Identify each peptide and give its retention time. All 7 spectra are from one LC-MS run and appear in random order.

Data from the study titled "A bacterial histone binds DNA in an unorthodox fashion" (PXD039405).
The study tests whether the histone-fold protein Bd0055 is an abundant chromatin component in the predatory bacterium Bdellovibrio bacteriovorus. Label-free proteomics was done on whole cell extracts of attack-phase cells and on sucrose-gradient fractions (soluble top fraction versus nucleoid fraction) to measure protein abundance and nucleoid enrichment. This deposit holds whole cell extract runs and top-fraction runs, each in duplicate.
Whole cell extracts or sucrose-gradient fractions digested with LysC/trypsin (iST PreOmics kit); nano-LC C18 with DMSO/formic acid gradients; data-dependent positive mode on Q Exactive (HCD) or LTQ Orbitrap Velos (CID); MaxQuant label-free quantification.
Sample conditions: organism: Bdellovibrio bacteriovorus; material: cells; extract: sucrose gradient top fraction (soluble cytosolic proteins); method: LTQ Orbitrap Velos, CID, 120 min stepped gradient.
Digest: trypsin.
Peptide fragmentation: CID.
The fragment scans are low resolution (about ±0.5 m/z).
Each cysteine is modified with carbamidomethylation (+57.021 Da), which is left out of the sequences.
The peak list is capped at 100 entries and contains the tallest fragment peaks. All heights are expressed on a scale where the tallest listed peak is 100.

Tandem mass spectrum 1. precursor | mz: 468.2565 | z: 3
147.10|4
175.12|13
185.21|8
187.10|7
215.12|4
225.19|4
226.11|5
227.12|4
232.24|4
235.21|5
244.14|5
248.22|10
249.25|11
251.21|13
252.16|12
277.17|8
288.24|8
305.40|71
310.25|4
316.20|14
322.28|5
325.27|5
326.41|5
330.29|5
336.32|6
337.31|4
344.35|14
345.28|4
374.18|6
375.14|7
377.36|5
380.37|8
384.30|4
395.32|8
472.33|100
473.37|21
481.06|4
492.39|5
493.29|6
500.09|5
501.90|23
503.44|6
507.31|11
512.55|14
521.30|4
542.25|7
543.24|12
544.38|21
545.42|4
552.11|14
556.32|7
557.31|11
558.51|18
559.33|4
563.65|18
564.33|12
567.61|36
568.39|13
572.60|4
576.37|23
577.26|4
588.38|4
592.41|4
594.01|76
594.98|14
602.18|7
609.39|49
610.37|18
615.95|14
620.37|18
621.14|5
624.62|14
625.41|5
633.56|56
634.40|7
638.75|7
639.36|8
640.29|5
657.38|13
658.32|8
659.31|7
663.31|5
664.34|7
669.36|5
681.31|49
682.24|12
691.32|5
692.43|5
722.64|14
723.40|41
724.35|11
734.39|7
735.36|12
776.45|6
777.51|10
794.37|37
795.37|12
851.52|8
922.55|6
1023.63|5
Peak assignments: 175.12 = y1 +R, 288.24 = y2 +L, 472.33 = y4 +AL, 609.39 = y5 +H, 305.40 = y5 2+, 851.52 = y7 +EL, 922.55 = y8 +A, 1023.63 = y9 +T, 512.55 = y9 2+, 576.37 = y10 2+ +Q, 633.56 = y11 2+ +N, 552.11 = b5, 681.31 = b6 +E, 794.37 = b7 +L, 501.90 = b9 2+ +HA, 558.51 = b10 2+ +L, 384.30 = y3-NH3, 592.41 = y5-NH3, 663.31 = b6-H2O, 473.37 = y4 M+1, 610.37 = y5 M+1, 682.24 = b6 M+1, 795.37 = b7 M+1
Matches:
- HNQTAELHALLR (99%)
Eluted at 58.1 min

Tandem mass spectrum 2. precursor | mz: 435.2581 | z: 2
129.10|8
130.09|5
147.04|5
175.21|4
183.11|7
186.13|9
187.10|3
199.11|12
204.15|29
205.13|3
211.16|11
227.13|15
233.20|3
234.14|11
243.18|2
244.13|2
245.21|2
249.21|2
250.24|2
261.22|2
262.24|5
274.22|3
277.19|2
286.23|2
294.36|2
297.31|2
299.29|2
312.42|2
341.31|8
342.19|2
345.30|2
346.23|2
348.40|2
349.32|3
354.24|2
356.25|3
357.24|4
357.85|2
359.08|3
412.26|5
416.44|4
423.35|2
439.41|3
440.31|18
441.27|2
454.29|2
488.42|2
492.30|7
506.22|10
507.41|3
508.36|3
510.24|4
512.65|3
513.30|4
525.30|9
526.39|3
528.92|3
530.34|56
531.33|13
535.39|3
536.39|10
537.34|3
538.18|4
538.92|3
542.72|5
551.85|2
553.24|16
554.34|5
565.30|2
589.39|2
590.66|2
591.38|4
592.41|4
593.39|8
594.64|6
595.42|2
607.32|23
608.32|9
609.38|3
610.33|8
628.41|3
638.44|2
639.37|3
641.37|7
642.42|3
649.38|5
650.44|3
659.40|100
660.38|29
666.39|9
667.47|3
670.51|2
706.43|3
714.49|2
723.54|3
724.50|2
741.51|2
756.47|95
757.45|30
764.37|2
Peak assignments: 147.04 = y1 +K, 204.15 = y2 +G, 530.34 = y5 +NVI, 659.40 = y6 +E, 756.47 = y7 +P, 211.16 = b2 +LP, 454.29 = b4 +EN, 553.24 = b5 +V, 666.39 = b6 +I, 129.10 = y1-H2O, 186.13 = y2-H2O, 513.30 = y5-NH3, 641.37 = y6-H2O, 535.39 = b5-H2O, 649.38 = b6-NH3, 706.43 = b7-NH3, 525.30 = a5, 531.33 = y5 M+1, 554.34 = b5 M+1, 650.44 = b6-NH3 M+1, 660.38 = y6 M+1, 667.47 = b6 M+1, 757.45 = y7 M+1
Matches:
- LPENVIGK (99%)
Eluted at 59.8 min

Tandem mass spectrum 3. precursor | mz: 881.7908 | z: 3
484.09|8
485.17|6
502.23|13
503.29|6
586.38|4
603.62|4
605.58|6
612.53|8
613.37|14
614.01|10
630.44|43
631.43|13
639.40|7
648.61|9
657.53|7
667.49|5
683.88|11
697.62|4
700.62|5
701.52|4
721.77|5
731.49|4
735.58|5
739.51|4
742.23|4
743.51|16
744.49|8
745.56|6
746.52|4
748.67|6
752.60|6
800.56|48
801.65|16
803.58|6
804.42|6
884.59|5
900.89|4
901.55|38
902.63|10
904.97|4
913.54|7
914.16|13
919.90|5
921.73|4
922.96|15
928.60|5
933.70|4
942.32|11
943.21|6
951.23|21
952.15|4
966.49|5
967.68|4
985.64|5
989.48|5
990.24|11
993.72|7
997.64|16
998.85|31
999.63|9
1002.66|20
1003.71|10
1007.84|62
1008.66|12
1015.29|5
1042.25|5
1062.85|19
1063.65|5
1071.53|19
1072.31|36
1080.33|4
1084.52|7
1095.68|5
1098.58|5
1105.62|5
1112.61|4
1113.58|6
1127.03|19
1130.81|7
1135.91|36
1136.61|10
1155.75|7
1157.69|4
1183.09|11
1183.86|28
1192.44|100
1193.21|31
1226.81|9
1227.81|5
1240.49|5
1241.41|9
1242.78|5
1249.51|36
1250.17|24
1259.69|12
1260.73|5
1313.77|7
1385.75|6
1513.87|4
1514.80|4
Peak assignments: 630.44 = y5, 743.51 = y6 +I, 800.56 = y7 +G, 901.55 = y8 +T, 1002.66 = y9 +T, 1130.81 = y10 +Q, 1259.69 = y11 +E, 997.64 = b9, 1155.75 = b11 +SA, 1226.81 = b12 +A, 614.01 = b12 2+, 1313.77 = b13 +S, 1513.87 = b15 +AE, 951.23 = b19 2+, 1007.84 = b20 2+ +I, 1071.53 = b21 2+ +Q, 1135.91 = b22 2+ +Q, 1192.44 = b23 2+ +I, 1249.51 = b24 2+ +N, 985.64 = y9-NH3, 648.61 = b13-H2O 2+, 683.88 = b14-H2O 2+, 998.85 = b20-H2O 2+, 1062.85 = b21-H2O 2+, 1183.09 = b23-H2O 2+, 502.23 = y4 or y9 2+, 631.43 = y5 M+1, 744.49 = y6 M+1, 801.65 = y7 M+1, 902.63 = y8 M+1, 1003.71 = y9 M+1, 1227.81 = b12 M+1, 1260.73 = y11 M+1, 1514.80 = b15 M+1
Matches:
- KVADLNNEISAASAEQTTGIQQINK (99%)
Eluted at 99.8 min

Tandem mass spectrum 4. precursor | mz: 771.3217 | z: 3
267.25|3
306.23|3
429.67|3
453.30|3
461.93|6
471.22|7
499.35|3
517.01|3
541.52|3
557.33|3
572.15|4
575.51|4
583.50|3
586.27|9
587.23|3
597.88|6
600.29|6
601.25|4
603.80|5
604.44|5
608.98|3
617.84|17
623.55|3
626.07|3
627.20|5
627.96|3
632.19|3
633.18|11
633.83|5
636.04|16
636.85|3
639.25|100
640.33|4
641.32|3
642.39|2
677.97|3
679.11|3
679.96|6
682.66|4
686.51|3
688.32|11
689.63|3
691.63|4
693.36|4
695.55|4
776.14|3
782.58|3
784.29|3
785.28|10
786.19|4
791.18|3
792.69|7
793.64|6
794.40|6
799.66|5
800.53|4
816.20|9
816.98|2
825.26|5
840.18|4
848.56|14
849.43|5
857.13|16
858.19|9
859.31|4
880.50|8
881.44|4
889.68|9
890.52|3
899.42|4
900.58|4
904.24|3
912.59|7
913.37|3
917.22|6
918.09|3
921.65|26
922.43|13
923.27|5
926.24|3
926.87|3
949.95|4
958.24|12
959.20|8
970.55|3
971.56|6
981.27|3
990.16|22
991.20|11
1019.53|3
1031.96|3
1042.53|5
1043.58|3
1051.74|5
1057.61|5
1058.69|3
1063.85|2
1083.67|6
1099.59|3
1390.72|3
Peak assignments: 785.28 = y7, 636.04 = y11 2+, 857.13 = y15 2+, 921.65 = y16 2+ +E, 990.16 = y17 2+ +H, 471.22 = b3 +WFH, 600.29 = b4 +E, 1042.53 = b8, 1099.59 = b9 +G, 1390.72 = b11 +YQ, 786.19 = y7 M+1, 1043.58 = b8 M+1
Matches:
- WFHEQANEGYQHASM[Oxidation]M[Oxidation]GEK (99%)
Eluted at 52.7 min

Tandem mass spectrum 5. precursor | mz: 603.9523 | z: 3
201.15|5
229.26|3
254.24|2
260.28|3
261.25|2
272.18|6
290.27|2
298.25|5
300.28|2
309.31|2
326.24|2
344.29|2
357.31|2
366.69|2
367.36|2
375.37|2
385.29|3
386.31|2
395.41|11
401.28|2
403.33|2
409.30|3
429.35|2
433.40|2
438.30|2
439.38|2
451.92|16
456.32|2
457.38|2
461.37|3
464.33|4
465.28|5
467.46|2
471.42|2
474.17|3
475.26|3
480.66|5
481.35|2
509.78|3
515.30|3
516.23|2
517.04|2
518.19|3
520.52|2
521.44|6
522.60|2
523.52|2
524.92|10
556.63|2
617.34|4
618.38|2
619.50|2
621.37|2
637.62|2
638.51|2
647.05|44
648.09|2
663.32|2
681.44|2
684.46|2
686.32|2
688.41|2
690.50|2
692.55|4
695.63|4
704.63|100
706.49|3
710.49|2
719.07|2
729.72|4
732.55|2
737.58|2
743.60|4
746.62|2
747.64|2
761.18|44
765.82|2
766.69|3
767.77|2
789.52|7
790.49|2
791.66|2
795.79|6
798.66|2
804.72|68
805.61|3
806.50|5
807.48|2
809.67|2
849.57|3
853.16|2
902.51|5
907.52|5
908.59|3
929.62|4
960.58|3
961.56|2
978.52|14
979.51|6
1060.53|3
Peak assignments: 409.30 = y3 +FSR, 617.34 = y5 +AH, 789.52 = y7 +GD, 395.41 = y7 2+, 902.51 = y8 +L, 451.92 = y8 2+, 647.05 = y11 2+ +YQV, 704.63 = y12 2+ +D, 761.18 = y13 2+ +L, 804.72 = y14 2+ +S, 403.33 = b4, 518.19 = b5 +D, 272.18 = b3-H2O, 663.32 = b6-H2O, 618.38 = y5 M+1, 790.49 = y7 M+1
Matches:
- DSSLDYQVLGDAHFSR (99%)
Eluted at 110.9 min

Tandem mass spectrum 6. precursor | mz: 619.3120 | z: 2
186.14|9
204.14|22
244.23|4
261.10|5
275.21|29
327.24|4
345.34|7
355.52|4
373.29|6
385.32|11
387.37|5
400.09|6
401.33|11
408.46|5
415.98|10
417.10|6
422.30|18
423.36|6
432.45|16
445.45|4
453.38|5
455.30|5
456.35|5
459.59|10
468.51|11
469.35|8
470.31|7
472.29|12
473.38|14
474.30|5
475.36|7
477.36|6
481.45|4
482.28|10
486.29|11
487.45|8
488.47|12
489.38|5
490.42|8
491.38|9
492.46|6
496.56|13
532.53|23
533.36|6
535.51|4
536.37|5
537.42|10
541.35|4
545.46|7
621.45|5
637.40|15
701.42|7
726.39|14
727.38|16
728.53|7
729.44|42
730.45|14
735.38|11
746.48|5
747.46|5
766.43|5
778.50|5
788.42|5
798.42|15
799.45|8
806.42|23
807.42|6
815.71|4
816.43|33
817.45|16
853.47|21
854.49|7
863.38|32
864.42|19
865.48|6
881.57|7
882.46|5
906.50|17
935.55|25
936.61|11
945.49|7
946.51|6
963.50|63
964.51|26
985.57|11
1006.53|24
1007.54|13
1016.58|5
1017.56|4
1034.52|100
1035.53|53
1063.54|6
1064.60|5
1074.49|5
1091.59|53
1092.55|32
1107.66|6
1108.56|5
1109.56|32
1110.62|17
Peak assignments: 204.14 = y2 +GK, 275.21 = y3 +A, 422.30 = y4 +F, 637.40 = y6 +QS, 766.43 = y7 +E, 853.47 = y8 +S, 385.32 = b3 +IDR, 472.29 = b4 +S, 729.44 = b6 +EQ, 816.43 = b7 +S, 963.50 = b8 +F, 482.28 = b8 2+, 1034.52 = b9 +A, 1091.59 = b10 +G, 186.14 = y2-H2O, 455.30 = b4-NH3, 798.42 = b7-H2O, 945.49 = b8-H2O, 1016.58 = b9-H2O, 1074.49 = b10-NH3, 701.42 = a6, 788.42 = a7, 935.55 = a8, 1006.53 = a9, 1063.54 = a10, 423.36 = y4 M+1, 730.45 = b6 M+1, 817.45 = b7 M+1, 854.49 = y8 M+1, 964.51 = b8 M+1, 1035.53 = b9 M+1, 1092.55 = b10 M+1
Matches:
- IDRSEQSFAGK (99%)
Eluted at 35.3 min

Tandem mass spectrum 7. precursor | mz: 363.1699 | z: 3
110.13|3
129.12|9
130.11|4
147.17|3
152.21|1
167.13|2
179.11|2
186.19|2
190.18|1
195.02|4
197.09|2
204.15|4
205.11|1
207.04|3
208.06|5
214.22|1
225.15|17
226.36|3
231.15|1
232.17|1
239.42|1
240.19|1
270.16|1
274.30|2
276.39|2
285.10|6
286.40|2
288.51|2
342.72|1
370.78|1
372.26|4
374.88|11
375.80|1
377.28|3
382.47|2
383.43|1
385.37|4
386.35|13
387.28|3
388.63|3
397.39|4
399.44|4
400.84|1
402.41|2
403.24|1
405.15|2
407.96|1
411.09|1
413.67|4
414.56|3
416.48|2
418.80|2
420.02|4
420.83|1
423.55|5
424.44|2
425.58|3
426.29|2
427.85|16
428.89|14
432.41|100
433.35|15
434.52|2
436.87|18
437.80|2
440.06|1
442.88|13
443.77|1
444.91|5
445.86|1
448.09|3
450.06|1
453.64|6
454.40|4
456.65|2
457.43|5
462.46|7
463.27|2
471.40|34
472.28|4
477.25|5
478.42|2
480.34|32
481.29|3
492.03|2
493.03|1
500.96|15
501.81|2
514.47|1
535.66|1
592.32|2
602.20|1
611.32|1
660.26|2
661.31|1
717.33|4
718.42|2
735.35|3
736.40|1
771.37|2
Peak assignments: 147.17 = y1 +K, 204.15 = y2 +G, 477.25 = y4 +CL, 374.88 = y6 2+ +RD, 432.41 = y7 2+ +D, 500.96 = y8 2+ +H, 225.15 = b2 +SH, 771.37 = b6, 386.35 = b6 2+, 442.88 = b7 2+ +L, 471.40 = b8 2+ +G, 129.12 = y1-H2O, 197.09 = a2, 110.13 = imm(H), 478.42 = y4 M+1
Matches:
- SHDRDCLGK (99%)
Eluted at 21.7 min